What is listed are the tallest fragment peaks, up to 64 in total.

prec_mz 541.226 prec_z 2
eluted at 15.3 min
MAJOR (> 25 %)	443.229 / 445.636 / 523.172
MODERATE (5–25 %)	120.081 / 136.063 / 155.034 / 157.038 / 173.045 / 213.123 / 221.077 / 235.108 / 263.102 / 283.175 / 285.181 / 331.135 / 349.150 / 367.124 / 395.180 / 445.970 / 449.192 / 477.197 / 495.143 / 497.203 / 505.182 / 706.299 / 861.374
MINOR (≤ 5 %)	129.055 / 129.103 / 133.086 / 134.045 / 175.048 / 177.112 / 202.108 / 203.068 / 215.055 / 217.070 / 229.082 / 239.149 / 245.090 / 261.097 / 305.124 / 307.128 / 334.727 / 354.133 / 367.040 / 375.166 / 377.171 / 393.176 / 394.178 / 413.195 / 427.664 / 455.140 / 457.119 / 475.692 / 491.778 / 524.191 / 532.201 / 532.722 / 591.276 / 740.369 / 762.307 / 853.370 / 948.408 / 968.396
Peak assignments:
706.299,y6
120.081,imm F
861.374,b7
221.077,y2
475.692,y8-H2O++
968.396,y8
762.307,b6
853.370,y7
203.068,y2-H2O
948.408,b8
591.276,y5
134.045,y1
229.082,b2
Match: [Acetyl]-ADFDDRVSD
Confidence: very high, 99%
Mods: acetylation on the N-terminus | Chemical formula: C44H64N12O20 | Calculated monoisotopic mass: 1080.4360 Da | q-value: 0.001 | Protein's organism: Homo sapiens | Measured neutral mass: 1080.437 Da | Order not shown by the fragments: D5-R6

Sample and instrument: This one is from Homo sapiens. Experimental condition: strain: A375; material: melanoma cells; genotype: wild type; extract: MHC class I immunopeptides (mild acid elution); method: Orbitrap Astral, data dependent acquisition. Note that the peptides were measured with no protease digestion. Dissociation method: HCD.